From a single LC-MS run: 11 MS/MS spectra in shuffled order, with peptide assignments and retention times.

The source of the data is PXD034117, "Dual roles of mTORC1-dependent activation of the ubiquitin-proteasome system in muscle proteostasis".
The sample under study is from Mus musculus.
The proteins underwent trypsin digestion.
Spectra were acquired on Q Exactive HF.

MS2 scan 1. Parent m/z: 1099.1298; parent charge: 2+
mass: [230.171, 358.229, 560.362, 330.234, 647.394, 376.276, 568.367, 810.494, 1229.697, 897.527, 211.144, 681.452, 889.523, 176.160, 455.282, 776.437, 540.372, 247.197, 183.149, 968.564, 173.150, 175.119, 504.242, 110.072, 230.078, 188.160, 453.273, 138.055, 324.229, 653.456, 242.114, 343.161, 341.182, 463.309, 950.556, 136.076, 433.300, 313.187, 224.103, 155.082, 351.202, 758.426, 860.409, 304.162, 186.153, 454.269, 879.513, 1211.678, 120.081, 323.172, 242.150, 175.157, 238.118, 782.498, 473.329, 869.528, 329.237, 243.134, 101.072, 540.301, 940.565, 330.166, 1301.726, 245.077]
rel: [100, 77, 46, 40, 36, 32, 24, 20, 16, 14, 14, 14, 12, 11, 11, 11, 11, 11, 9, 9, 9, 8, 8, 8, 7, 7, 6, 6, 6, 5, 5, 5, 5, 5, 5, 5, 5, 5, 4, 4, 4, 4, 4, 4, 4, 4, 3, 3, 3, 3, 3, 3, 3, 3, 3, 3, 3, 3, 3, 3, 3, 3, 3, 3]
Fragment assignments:
376.276: y1
463.309: y2
560.362: y3
647.394: y4
776.437: y5
889.523: y6
1229.697: y10
358.229: b1
455.282: b2
568.367: b3
681.452: b4
810.494: b5
897.527: b6
968.564: b7
758.426: y5-H2O
1211.678: y10-H2O
879.513: b6-H2O
950.556: b7-H2O
330.234: a1
540.372: a3
653.456: a4
782.498: a5
869.528: a6
940.565: a7
155.082: int. PG
183.149: int. PL-CO
211.144: int. PL
224.103: int. PGS-H2O
242.114: int. PGS
243.134: int. LE
324.229: int. PLL
330.166: int. LES
341.182: int. PGSV
453.273: int. PLLE
454.269: int. PGSVL
540.301: int. PLLES
101.072: Imm-Q
230.171: tag ion
Possible peptides:
1. (+229.16)-QPLLESAPGSVLESPSK(+229.16) (prob. 0.99)
Eluted at 66.6 min

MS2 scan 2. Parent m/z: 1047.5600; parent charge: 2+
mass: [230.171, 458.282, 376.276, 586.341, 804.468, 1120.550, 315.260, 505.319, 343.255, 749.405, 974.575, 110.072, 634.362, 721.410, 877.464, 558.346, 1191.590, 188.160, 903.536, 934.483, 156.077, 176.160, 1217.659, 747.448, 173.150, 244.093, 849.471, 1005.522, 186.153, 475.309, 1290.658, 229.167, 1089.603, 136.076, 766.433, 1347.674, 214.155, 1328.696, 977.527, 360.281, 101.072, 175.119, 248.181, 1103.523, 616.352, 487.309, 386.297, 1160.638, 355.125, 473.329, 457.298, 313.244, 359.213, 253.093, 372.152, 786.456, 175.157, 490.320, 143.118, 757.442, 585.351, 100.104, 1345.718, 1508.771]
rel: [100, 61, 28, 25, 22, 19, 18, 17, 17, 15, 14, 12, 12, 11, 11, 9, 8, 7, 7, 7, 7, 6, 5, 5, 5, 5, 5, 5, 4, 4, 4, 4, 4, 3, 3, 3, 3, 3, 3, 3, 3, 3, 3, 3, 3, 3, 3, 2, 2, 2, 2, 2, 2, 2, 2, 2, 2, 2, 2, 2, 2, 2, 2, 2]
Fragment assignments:
376.276: y1
505.319: y2
634.362: y3
747.448: y4
804.468: y5
903.536: y6
974.575: y7
1089.603: y8
1160.638: y9
1217.659: y10
1345.718: y11
1508.771: y12
343.255: b1
458.282: b2
586.341: b3
749.405: b4
877.464: b5
934.483: b6
1005.522: b7
1120.550: b8
1191.590: b9
1290.658: b10
1347.674: b11
487.309: y2-H2O
616.352: y3-H2O
786.456: y5-H2O
1328.696: y11-NH3
1103.523: b8-NH3
315.260: a1
558.346: a3
721.410: a4
849.471: a5
977.527: a7
244.093: int. DQ
372.152: int. QGAD
101.072: Imm-Q
136.076: Imm-Y
230.171: tag ion
Possible peptides:
1. (+229.16)-IDQYQGADAVGLEEK(+229.16) (prob. 0.99)
Eluted at 52.8 min

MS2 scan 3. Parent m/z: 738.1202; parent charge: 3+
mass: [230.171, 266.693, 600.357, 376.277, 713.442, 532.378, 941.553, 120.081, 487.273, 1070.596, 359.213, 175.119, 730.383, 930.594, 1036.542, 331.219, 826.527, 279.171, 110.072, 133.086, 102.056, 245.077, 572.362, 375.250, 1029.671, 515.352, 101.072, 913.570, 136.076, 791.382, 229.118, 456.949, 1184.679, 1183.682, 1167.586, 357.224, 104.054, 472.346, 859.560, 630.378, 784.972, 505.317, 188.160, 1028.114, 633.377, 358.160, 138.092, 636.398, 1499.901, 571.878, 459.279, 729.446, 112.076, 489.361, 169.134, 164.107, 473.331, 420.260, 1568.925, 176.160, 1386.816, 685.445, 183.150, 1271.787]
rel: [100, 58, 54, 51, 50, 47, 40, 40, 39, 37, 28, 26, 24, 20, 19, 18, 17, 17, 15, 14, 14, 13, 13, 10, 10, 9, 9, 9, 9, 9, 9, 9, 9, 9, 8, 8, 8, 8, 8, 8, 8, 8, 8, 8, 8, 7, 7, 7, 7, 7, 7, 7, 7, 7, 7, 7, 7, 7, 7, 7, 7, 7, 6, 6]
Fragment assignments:
175.119: y1
532.378: y2
266.693: y2²⁺
859.560: y5
930.594: y6
1029.671: y7
571.878: y8²⁺
1271.787: y9
636.398: y9²⁺
1386.816: y10
1499.901: y11
359.213: b1
487.273: b2
600.357: b3
713.442: b4
826.527: b5
941.553: b6
1070.596: b7
1183.682: b8
515.352: y2-NH3
630.378: y3-NH3
729.446: y4-NH3
913.570: y6-NH3
331.219: a1
459.279: a2
572.362: a3
685.445: a4
229.118: int. LD
245.077: int. DE
358.160: int. LDE
101.072: Imm-Q
102.056: Imm-E
230.171: tag ion
1184.679: b8+i
Possible peptides:
1. (+229.16)-EQLLLDELVALVDK(+229.16)R (prob. 0.99)
Eluted at 97.0 min

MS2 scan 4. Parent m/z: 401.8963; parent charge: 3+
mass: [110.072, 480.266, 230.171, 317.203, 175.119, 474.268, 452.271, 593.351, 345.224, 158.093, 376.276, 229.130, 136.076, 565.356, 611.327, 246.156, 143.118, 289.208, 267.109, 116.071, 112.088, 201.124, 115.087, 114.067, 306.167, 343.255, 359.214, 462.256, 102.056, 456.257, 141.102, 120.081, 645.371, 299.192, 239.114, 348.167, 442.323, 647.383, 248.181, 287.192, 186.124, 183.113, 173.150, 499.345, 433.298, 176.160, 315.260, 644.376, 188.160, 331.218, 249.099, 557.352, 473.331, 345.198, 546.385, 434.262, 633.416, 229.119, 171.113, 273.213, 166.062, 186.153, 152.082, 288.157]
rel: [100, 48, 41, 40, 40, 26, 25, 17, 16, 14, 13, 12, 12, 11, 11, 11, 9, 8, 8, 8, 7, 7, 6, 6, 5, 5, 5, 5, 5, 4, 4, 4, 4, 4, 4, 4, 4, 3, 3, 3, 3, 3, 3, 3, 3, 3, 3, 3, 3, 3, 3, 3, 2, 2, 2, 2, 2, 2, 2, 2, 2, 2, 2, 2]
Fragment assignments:
175.119: y1
246.156: y2
345.224: y3
474.268: y4
611.327: y5
306.167: y5²⁺
317.203: b1
480.266: b2
593.351: b3
158.093: y1-NH3
229.130: y2-NH3
456.257: y4-H2O
462.256: b2-H2O
289.208: a1
452.271: a2
565.356: a3
143.118: int. VA-CO
171.113: int. VA
201.124: int. EV-CO
229.119: int. EV
239.114: int. HE-CO
249.099: int. HE-H2O
267.109: int. HE
102.056: Imm-E
110.072: Imm-H
112.088: Imm-R-NH3
136.076: Imm-Y
230.171: tag ion
Possible peptides:
1. (+229.16)-SYIHEVAR (prob. 0.99)
Eluted at 27.4 min

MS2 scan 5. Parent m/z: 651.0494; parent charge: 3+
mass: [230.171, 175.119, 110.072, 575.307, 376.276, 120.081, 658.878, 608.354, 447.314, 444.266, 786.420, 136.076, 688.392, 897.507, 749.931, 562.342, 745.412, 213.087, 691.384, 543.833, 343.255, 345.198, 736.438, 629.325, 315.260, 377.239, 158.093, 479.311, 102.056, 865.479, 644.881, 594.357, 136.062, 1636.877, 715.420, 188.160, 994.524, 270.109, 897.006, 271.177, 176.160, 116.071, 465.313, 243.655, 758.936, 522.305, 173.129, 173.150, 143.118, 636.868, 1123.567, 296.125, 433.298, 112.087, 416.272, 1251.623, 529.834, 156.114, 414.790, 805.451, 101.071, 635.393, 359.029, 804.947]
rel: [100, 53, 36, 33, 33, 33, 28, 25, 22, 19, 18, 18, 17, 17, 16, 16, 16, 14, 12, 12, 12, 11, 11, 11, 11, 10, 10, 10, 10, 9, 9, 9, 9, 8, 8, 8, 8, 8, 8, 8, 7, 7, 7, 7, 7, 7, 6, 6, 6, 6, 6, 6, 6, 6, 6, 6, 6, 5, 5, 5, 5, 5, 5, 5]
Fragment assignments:
175.119: y1
522.305: y4
635.393: y5
736.438: y6
865.479: y7
994.524: y8
1123.567: y9
1251.623: y10
804.947: y11²⁺
343.255: b1
414.790: b3²⁺
479.311: b4²⁺
543.833: b5²⁺
608.354: b6²⁺
658.878: b7²⁺
715.420: b8²⁺
758.936: b9²⁺
158.093: y1-NH3
271.177: y2-NH3
749.931: b9-H2O²⁺
315.260: a1
101.071: Imm-Q
102.056: Imm-E
112.087: Imm-R-NH3
120.081: Imm-F
230.171: tag ion
805.451: y11²⁺+i
Possible peptides:
1. (+229.16)-LK(+229.16)QEEETLSFIR (prob. 0.99)
Eluted at 60.5 min

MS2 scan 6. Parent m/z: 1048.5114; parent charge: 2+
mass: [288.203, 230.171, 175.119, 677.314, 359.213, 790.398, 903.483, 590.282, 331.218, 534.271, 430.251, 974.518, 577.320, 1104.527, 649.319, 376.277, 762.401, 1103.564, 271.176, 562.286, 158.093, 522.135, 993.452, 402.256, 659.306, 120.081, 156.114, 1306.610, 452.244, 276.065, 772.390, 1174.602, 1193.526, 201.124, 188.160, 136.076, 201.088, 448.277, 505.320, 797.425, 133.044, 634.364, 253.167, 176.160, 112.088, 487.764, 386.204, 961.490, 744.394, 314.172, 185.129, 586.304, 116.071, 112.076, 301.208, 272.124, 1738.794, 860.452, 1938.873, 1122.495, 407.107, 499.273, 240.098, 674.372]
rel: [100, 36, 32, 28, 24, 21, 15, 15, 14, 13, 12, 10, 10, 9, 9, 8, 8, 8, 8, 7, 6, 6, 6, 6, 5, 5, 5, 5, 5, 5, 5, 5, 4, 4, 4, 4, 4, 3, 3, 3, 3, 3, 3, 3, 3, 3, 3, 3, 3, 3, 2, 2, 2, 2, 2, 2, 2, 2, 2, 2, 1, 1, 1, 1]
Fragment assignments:
175.119: y1
288.203: y2
534.271: y4
993.452: y8
1122.495: y9
1193.526: y10
1306.610: y11
359.213: b1
430.251: b2
590.282: b3
677.314: b4
790.398: b5
903.483: b6
974.518: b7
1103.564: b8
1174.602: b9
158.093: y1-NH3
271.176: y2-NH3
386.204: y3-NH3
659.306: b4-H2O
772.390: b5-H2O
331.218: a1
402.256: a2
562.286: a3
649.319: a4
762.401: a5
185.129: int. LA
201.088: int. AE
201.124: int. SI
272.124: int. AEA
276.065: int. C(+57.02)D
314.172: int. LAE
407.107: int. C(+57.02)DM
522.135: int. C(+57.02)DMD
112.088: Imm-R-NH3
133.044: Imm-C(cam)
230.171: tag ion
Possible peptides:
1. (+229.16)-EAC(+57.02)SILAEALC(+57.02)DMDIR (prob. 0.99)
Eluted at 92.3 min

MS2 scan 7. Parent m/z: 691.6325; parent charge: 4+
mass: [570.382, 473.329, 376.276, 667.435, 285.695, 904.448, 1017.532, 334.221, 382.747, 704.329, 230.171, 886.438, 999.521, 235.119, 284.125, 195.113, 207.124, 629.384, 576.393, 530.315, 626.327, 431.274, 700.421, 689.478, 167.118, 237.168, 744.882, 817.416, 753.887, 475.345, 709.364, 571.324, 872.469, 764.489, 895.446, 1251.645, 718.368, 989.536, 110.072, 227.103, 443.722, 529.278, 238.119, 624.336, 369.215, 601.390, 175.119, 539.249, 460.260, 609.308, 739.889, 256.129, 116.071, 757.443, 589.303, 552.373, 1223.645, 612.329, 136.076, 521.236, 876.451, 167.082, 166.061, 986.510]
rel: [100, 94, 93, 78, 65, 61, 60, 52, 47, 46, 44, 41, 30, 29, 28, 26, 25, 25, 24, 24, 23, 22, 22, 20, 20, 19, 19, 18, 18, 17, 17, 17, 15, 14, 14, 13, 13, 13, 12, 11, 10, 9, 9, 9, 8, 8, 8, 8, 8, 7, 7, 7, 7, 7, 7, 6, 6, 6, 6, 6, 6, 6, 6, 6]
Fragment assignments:
376.276: y1
473.329: y2
237.168: y2²⁺
570.382: y3
285.695: y3²⁺
667.435: y4
334.221: y4²⁺
764.489: y5
382.747: y5²⁺
431.274: y6²⁺
460.260: b2
589.303: b3
704.329: b4
817.416: b5
904.448: b6
1017.532: b7
1251.645: b9
626.327: b9²⁺
718.368: b11²⁺
753.887: b12²⁺
895.446: b15²⁺
552.373: y3-H2O
886.438: b6-H2O
999.521: b7-H2O
709.364: b11-H2O²⁺
744.882: b12-H2O²⁺
876.451: a6
989.536: a7
1223.645: a9
167.118: int. PP-CO
195.113: int. PP
207.124: int. PH-CO
227.103: int. PE
235.119: int. PH
238.119: int. PSA-H2O
256.129: int. PSA
284.125: int. PEG
539.249: int. PSAPEG
110.072: Imm-H
230.171: tag ion
Possible peptides:
1. (+229.16)-TEEDLSLPHPSAPEGLPPPPPK(+229.16) (prob. 0.99)
Eluted at 60.8 min

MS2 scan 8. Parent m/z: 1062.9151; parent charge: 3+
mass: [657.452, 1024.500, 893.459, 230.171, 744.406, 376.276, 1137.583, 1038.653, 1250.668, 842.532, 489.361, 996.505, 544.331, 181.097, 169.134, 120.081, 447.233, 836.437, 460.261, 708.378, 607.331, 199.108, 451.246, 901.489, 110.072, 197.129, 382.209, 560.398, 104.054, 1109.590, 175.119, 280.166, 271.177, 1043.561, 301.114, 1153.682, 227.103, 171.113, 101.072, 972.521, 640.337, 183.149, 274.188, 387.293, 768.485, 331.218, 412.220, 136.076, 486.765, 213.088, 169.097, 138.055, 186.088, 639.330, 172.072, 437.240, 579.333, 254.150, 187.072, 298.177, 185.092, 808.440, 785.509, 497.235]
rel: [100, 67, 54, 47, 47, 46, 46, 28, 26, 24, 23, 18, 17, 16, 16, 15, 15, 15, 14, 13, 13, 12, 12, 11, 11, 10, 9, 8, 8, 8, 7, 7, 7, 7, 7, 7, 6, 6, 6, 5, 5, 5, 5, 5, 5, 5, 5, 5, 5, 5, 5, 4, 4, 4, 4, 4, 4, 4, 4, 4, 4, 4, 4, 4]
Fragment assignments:
376.276: y1
489.361: y2
560.398: y3
657.452: y4
785.509: y5
842.532: y6
1038.653: y8
1153.682: y9
331.218: b1
460.261: b2
607.331: b3
708.378: b4
836.437: b5
893.459: b6
1024.500: b7
1137.583: b8
1250.668: b9
768.485: y5-NH3
579.333: a3
808.440: a5
996.505: a7
1109.590: a8
169.097: int. PA
169.134: int. PV-CO
171.113: int. PT-CO
172.072: int. NG
181.097: int. PT-H2O
185.092: int. DP-CO
186.088: int. QG
187.072: int. GE
197.129: int. PV
199.108: int. PT
213.088: int. DP
254.150: int. PVG
280.166: int. PTV-H2O
298.177: int. PTV
301.114: int. NGE
382.209: int. PVGQ
412.220: int. PTVN
101.072: Imm-Q
104.054: Imm-M
120.081: Imm-F
230.171: tag ion
Possible peptides:
1. (+229.16)-TEFTQGMILPTVNGESVDPVGQPALK(+229.16) (prob. 0.99)
Eluted at 83.9 min

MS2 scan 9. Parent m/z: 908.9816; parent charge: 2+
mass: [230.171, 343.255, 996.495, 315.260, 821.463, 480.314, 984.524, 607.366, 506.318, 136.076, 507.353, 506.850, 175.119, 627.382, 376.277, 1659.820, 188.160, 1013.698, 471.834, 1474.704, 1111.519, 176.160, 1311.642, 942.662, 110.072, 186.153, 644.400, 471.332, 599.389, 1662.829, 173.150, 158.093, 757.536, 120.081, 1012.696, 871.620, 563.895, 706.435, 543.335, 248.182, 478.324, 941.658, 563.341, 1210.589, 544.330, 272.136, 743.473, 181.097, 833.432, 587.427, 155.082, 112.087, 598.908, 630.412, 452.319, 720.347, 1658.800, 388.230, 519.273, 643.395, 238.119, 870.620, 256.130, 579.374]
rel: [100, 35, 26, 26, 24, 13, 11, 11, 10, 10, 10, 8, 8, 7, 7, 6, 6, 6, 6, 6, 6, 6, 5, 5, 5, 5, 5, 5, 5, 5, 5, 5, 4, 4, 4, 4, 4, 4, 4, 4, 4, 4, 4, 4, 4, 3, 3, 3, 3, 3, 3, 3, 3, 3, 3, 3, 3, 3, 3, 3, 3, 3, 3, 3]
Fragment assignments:
175.119: y1
388.230: y4
519.273: y5
720.347: y7
833.432: y8
996.495: y9
1111.519: y10
1210.589: y11
1311.642: y12
1474.704: y13
343.255: b1
506.318: b2
607.366: b3
706.435: b4
821.463: b5
984.524: b6
158.093: y1-NH3
272.136: y3-NH3
315.260: a1
478.324: a2
579.374: a3
112.087: Imm-R-NH3
136.076: Imm-Y
230.171: tag ion
Possible peptides:
1. (+229.16)-LYTVDYLSNMVGGR (prob. 0.99)
Eluted at 76.6 min

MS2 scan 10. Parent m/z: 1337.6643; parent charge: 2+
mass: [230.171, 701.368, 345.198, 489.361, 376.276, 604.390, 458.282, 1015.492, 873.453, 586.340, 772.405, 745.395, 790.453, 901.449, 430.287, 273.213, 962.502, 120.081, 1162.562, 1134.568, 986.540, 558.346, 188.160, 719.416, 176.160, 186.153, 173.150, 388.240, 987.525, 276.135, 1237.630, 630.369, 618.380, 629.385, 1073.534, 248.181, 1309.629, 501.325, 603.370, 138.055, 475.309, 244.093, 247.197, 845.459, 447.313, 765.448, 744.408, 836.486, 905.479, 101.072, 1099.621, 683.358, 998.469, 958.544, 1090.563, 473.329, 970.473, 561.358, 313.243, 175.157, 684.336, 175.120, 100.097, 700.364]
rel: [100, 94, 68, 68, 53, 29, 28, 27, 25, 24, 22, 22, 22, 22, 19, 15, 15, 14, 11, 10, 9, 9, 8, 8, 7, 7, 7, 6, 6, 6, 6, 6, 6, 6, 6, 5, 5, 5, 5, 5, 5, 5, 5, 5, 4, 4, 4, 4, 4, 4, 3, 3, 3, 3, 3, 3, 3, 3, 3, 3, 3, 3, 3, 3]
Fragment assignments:
376.276: y1
489.361: y2
604.390: y3
719.416: y4
790.453: y5
905.479: y6
962.502: y7
1090.563: y8
1237.630: y9
345.198: b1
458.282: b2
586.340: b3
701.368: b4
772.405: b5
901.449: b6
1015.492: b7
1162.562: b8
1309.629: b9
1073.534: y8-NH3
684.336: b4-NH3
998.469: b7-NH3
430.287: a2
558.346: a3
744.408: a5
873.453: a6
1134.568: a8
244.093: int. QD
276.135: int. FQ
101.072: Imm-Q
120.081: Imm-F
230.171: tag ion
Possible peptides:
1. (+229.16)-DLQDAENFFQFQGDADDLK(+229.16) (prob. 0.99)
Eluted at 80.9 min

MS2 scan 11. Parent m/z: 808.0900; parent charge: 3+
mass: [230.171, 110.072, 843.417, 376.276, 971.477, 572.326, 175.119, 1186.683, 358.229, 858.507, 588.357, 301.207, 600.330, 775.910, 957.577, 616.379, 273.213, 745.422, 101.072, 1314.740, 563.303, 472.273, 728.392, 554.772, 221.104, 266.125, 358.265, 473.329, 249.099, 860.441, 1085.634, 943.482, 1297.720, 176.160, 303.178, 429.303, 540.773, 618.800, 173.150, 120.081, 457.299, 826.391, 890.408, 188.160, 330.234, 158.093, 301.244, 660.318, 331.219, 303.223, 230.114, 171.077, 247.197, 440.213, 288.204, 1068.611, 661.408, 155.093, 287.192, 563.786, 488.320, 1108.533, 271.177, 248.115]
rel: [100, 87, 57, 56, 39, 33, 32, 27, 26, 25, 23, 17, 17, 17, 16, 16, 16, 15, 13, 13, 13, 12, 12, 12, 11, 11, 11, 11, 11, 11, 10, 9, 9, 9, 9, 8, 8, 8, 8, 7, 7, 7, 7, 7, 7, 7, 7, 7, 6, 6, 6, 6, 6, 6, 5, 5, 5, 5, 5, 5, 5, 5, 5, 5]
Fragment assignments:
175.119: y1
288.204: y2
488.320: y4
616.379: y5
745.422: y6
858.507: y7
957.577: y8
1085.634: y9
1186.683: y10
1314.740: y11
358.229: b1
472.273: b2
600.330: b3
728.392: b4
843.417: b5
971.477: b6
1108.533: b7
554.772: b7²⁺
618.800: b8²⁺
158.093: y1-NH3
271.177: y2-NH3
1068.611: y9-NH3
1297.720: y11-NH3
826.391: b5-NH3
660.318: b9-H2O²⁺
330.234: a1
943.482: a6
230.114: int. QT
266.125: int. QH
101.072: Imm-Q
110.072: Imm-H
230.171: tag ion
Possible peptides:
1. (+229.16)-QNQQDQHQTQVLEQSILR (prob. 0.90)
Eluted at 48.3 min